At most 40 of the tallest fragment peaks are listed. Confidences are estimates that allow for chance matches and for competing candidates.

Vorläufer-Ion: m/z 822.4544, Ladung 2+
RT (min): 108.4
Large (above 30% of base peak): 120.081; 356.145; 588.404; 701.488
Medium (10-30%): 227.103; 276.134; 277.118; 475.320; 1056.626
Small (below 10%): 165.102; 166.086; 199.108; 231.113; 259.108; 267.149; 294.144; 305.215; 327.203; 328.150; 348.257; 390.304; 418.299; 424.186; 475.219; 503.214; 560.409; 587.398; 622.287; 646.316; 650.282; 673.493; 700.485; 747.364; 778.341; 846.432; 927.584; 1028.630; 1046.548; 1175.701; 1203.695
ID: [TMTpro]-LGLIPEEFFQF
Probability: 0.99
Lower-ranked matches: nothing close
Elemental formula: C75[13C]7H119N13[15N]2O20; Bonds covered: 9 of 10; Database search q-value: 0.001
Peak labels: 166.09 is y1 | 294.14 is y2 | 418.30 is b1 | 475.32 is b2 | 588.40 is b3 | 701.49 is b4 | 927.58 is b6 | 1056.63 is b7 | 1203.70 is b8 | 276.13 is y2-H2O | 277.12 is y2-NH3 | 424.19 is y3-NH3 | 390.30 is a1 | 560.41 is a3 | 673.49 is a4 | 1028.63 is a7 | 1175.70 is a8 | 199.11 is internal PE-CO | 227.10 is internal PE | 356.15 is internal PEE | 503.21 is internal PEEF | 650.28 is internal PEEFF | 778.34 is internal PEEFFQ | 120.08 is F immonium | 305.22 is cleaved tag

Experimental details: Sample species: Rattus norvegicus. Sample conditions: material: hippocampus; time: young adult (8 weeks old at start); tmt mix: ethanol gavage and water gavage rats; fraction: 12. Protein digestion was performed with trypsin. Spectrometer: Q Exactive HF.